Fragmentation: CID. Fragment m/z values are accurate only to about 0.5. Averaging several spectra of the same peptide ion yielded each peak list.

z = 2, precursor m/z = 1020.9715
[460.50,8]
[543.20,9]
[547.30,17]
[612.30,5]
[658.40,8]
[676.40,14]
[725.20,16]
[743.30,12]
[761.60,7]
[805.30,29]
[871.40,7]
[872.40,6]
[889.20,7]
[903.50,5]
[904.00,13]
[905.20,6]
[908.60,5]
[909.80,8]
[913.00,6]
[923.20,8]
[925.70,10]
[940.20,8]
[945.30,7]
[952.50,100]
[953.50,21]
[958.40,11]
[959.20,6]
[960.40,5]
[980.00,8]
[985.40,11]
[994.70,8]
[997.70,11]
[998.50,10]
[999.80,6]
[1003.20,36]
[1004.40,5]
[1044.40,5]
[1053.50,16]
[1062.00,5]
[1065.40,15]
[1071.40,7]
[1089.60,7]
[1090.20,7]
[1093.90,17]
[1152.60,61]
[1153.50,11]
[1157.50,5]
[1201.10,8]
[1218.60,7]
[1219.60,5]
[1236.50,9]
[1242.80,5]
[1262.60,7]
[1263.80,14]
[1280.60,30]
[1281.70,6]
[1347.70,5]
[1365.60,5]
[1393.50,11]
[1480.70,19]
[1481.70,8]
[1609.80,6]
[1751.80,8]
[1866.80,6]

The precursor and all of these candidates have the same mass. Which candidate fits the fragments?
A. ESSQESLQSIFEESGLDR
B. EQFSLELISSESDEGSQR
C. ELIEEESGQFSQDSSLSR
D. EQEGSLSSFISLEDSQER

Candidate A: ESSQESLQSIFEESGLDR.

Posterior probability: 99%
Peak annotations:
460.50  y4
547.30  y5
676.40  y6
805.30  y7
952.50  y8
1065.40  y9
1152.60  y10
1280.60  y11
1393.50  y12
1480.70  y13
1609.80  y14
913.00  y16++
889.20  b8
1089.60  b10
1236.50  b11
1365.60  b12
1751.80  b16
1866.80  b17
658.40  y6-H2O
1262.60  y11-H2O
904.00  y16-H2O++
543.20  b5-H2O
743.30  b7-H2O
871.40  b8-H2O
958.40  b9-H2O
1071.40  b10-H2O
1218.60  b11-H2O
1347.70  b12-H2O
953.50  y8 isotope
1153.50  y10 isotope
1281.70  y11 isotope
1481.70  y13 isotope